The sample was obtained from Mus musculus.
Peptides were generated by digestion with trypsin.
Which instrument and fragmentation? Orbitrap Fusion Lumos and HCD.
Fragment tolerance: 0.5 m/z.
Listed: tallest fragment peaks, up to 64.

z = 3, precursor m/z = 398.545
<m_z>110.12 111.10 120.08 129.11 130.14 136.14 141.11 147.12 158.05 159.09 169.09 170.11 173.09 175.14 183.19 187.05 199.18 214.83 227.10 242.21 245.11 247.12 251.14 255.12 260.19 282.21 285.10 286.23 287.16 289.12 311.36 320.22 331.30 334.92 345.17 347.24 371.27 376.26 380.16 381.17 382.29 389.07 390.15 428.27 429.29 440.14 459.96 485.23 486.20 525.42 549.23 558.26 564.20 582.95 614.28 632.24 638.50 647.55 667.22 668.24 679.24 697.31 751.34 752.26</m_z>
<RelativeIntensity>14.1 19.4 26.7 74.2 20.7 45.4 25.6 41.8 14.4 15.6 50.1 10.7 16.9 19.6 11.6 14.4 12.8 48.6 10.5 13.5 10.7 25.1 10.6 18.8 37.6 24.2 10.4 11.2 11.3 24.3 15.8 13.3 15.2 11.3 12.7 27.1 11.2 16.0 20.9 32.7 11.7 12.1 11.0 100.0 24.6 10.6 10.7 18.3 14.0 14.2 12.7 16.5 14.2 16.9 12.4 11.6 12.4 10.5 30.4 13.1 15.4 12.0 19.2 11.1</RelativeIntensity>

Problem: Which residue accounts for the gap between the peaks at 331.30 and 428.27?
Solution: Between the peaks lies a gap of 96.97, matching proline (P), for which the residue mass is 97.05.

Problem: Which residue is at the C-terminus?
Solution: Residue: lysine (K).

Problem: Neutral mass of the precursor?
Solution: Take the m/z, subtract 1.00728, multiply what remains by 3, and you get 1192.613 Da.

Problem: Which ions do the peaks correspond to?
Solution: 147.12 (y1 +K) | 260.19 (y2 +L) | 331.30 (y3 +A) | 428.27 (y4 +P) | 214.83 (y4++) | 667.22 (b5) | 129.11 (y1-H2O) | 242.21 (y2-H2O or b2-H2O) | 136.14 (imm. Y) | 429.29 (y4 M+1) | 668.24 (b5 M+1)

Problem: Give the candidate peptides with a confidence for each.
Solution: MKEDYVPALK [95%]

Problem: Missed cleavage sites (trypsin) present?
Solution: 1 (after K2).

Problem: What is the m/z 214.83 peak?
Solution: For m/z 214.83, the assignment is y4++: the last 4 residues (PALK), charge 2+.

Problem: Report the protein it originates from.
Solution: Superkiller complex protein 3 (Skic3, F8VPK0), residues 661 to 670.